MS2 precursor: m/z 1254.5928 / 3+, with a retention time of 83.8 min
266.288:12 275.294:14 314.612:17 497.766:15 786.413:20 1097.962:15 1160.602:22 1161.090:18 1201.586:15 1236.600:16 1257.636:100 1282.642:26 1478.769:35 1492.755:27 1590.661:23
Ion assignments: 786.413 = y7; 1160.602 = y20 2+; 1257.636 = y22 2+; 1282.642 = y11; 1478.769 = y13
Putative IDs:
1. ASFGEGTEPDQEPPPPYQEQVPVPVYHPTPSQTR: low, 60%
Neutral mass: 3760.757 Da

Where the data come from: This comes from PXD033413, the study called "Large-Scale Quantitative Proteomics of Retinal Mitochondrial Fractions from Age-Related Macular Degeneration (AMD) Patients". The sample was sourced from Homo sapiens. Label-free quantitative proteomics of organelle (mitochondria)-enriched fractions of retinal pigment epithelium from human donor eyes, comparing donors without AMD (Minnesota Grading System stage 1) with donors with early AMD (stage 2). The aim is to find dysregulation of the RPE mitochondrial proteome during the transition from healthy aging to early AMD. Conditions of this sample: material: retinal pigment epithelium, organelle-enriched fraction; clinical group: no AMD (Minnesota Grading System stage 1). Proteolytic enzyme: trypsin. What were the spectra measured on? Orbitrap Fusion Lumos.